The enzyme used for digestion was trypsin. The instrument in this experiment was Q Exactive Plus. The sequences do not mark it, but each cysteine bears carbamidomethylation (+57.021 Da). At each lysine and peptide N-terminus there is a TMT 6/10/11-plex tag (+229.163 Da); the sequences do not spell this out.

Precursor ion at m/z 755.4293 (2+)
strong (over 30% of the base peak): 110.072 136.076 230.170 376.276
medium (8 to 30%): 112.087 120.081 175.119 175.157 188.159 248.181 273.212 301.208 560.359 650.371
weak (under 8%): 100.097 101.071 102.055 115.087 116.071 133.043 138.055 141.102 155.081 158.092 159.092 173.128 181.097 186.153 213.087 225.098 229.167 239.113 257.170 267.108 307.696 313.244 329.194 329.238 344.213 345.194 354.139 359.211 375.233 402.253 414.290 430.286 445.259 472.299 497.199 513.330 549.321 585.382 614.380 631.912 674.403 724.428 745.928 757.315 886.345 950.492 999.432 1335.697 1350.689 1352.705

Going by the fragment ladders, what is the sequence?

Charge 2+ and m/z 755.4293 put the neutral mass of the precursor at 1508.844 Da.

The y ions, taken from the C-terminus, build up from water plus a proton (19.018):
y1 376.276: +357.258 = K(+229.16)
y3 560.359: +184.083 = a gap, perhaps P + S
y4 674.403: +114.044 = N
Delta (MH+ - last y): 835.45 = an open gap

Take a proton (1.007) as the start and read the b series from the N-terminus:
b1 301.208: +300.201 = A with the terminal +229.16
b2 402.253: +101.045 = T
b3 549.321: +147.068 = F
b4 650.371: +101.050 = T
b6 950.492: +300.121 = a gap, perhaps H + Y, or N + W
What remains between the final b ion and the whole peptide (MH+, less water)? 541.35 = an open gap

Joining the ladders at b 650.371 and y 674.403: 186.08 = W

Together the steps give ATFTWN{184.083}K, with each open stretch written as its mass.

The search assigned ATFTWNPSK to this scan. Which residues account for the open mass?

Gap 184.083 -> PS (184.085)
Whole peptide: calculated 1508.839 Da, measured 1508.844.

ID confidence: almost certain, 99%
Fragment assignments: 230.170 (cleaved tag) | 376.276 (y1) | 560.359 (y3) | 301.208 (b1) | 273.212 (a1) | 120.081 (immonium F) | 650.371 (b4) | 950.492 (b6) | 549.321 (b3) | 674.403 (y4) | 159.092 (immonium W) | 402.253 (b2) | 329.194 (y4-NH3(2+))